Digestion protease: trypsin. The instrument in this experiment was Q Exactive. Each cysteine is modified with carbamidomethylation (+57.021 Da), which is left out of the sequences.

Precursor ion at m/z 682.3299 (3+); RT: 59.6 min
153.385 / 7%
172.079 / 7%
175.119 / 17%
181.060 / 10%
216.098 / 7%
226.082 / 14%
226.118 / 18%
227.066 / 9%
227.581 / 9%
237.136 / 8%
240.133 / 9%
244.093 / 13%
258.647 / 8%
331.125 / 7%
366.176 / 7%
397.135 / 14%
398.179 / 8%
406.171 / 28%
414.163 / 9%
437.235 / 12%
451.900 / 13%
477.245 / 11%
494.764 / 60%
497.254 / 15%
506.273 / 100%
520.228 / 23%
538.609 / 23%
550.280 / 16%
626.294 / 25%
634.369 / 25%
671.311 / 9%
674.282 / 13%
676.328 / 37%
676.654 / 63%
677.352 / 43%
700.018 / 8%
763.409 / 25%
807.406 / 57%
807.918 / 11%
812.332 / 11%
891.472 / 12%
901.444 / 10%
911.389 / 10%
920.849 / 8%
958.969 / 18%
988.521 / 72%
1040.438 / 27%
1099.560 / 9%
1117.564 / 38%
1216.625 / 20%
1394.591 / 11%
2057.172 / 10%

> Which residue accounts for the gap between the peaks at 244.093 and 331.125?
The spacing comes out at 87.032. That corresponds to serine (S), residue mass 87.032.

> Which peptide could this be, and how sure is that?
{"QDSTPYHVEPQEKPAYR": "secure"}

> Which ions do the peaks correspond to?
y_1 175.119; y_4 506.273; y_5 634.369; y_6 763.409; y_7 891.472; y_8 988.521; y_8 2+ 494.764; y_9 1117.564; y_10 1216.625; y_11 2+ 677.352; y_13 2+ 807.406; y_15 2+ 901.444; y_16 2+ 958.969; b_2 244.093; b_3 331.125; y_7-H2O 2+ 437.235; y_9-H2O 1099.560; y_9-H2O 2+ 550.280; b_2-H2O 226.082; b_2-NH3 227.066; b_4-H2O 414.163; b_6-H2O 674.282; b_7-H2O 2+ 406.171; b_8-NH3 911.389; b_9-NH3 1040.438; b_9-H2O 2+ 520.228; b_12-NH3 1394.591; a_2 216.098; precursor-H2O 3+ 676.328; precursor-NH3 3+ 676.654; internal-PQ 226.118; internal-HV 237.136; internal-HVE 366.176; internal-PYHV 497.254; internal-PYHVE 626.294

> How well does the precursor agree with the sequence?
By calculation the m/z is 682.3289, which means an error of +1.4 ppm.

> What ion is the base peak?
m/z 506.273, ion y_4, the last 4 residues (PAYR), charge 1+.